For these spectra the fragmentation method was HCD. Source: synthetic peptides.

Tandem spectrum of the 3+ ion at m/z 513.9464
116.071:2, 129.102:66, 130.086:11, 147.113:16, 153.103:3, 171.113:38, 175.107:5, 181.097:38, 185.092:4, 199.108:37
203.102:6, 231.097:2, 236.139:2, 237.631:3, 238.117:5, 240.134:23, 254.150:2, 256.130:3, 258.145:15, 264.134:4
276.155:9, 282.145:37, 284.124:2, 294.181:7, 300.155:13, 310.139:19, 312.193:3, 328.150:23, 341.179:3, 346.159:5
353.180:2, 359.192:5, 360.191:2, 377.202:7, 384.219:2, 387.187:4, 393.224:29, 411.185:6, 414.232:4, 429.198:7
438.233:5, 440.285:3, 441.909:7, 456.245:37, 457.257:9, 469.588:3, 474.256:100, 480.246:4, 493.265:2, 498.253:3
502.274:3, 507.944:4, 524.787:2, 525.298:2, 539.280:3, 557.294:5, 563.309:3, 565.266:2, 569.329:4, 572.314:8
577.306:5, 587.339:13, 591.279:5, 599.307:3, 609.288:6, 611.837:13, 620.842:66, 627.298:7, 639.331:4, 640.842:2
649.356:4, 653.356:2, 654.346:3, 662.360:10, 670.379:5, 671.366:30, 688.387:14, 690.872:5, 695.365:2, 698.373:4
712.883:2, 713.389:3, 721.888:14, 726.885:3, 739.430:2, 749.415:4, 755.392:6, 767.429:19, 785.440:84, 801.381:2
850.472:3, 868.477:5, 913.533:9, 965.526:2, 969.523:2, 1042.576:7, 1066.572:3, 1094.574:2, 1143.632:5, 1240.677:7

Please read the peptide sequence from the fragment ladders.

Converting the precursor at m/z 513.9464 (3+) to neutral mass gives 1538.817 Da.

y series, read from the C-terminus, beginning at water plus a proton (19.018):
y1 147.113: +128.095 = K
y2 276.155: +129.042 = E
y3 377.202: +101.047 = T
y4 474.256: +97.054 = P
y5 587.339: +113.083 = L/I
y6 688.387: +101.048 = T
y7 785.440: +97.053 = P
y8 913.533: +128.093 = K
y9 1042.576: +129.043 = E
y10 1143.632: +101.056 = T
y11 1240.677: +97.045 = P
Delta (MH+ - last y): 299.15 = possibly L/I + W (order not shown)

Starting from a proton (1.007), the b series reads from the N-terminus:
b2 199.108: +198.101 = possibly P + T (order not shown)
b3 300.155: +101.047 = T
b5 498.253: +198.098 = possibly P + T (order not shown)
b6 627.298: +129.045 = E
b7 755.392: +128.094 = K
b ion 1066.572: +311.180 = a gap, not read here

Together the steps give [198.101]TPTEKPTLPTEK, with each open stretch written as its mass. Read L as L or I.

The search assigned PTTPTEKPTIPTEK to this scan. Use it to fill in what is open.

198.101 = PT (calculated 198.100)
Total: 1538.819 Da calculated, 1538.817 Da from the precursor.

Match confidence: very high, 99%
Fragment assignments: [(147.113, "y1 +K"), (276.155, "y2 +E"), (377.202, "y3 +T"), (474.256, "y4 +P"), (237.631, "y4++"), (587.339, "y5 +I"), (688.387, "y6 +T"), (785.440, "y7 +P"), (393.224, "y7++"), (913.533, "y8 +K"), (1042.576, "y9 +E"), (1143.632, "y10 +T"), (572.314, "y10++"), (1240.677, "y11 +P"), (620.842, "y11++"), (414.232, "y11+++"), (671.366, "y12++ +T"), (721.888, "y13++ +T"), (199.108, "b2 +PT"), (300.155, "b3 +T"), (498.253, "b5 +PT"), (627.298, "b6 +E"), (755.392, "b7 +K"), (1066.572, "b10 +PTI"), (129.102, "y1-H2O"), (130.086, "y1-NH3"), (258.145, "y2-H2O"), (359.192, "y3-H2O"), (456.245, "y4-H2O"), (569.329, "y5-H2O"), (670.379, "y6-H2O"), (767.429, "y7-H2O"), (384.219, "y7-H2O++"), (563.309, "y10-H2O++"), (611.837, "y11-H2O++"), (662.360, "y12-H2O++"), (712.883, "y13-H2O++"), (181.097, "b2-H2O"), (282.145, "b3-H2O"), (480.246, "b5-H2O"), (609.288, "b6-H2O"), (524.787, "b10-H2O++"), (171.113, "a2"), (599.307, "a6"), (507.944, "parent-H2O+++"), (175.107, "internal-TT-CO"), (185.092, "internal-TT-H2O"), (203.102, "internal-TT"), (231.097, "internal-TE"), (294.181, "internal-PTI-H2O"), (310.139, "internal-PTE-H2O"), (312.193, "internal-PTI"), (328.150, "internal-PTE"), (429.198, "internal-TPTE"), (440.285, "internal-KPTI"), (639.331, "internal-PTIPTE"), (654.346, "internal-PTEKPT"), (713.389, "y13-H2O++ iso1")]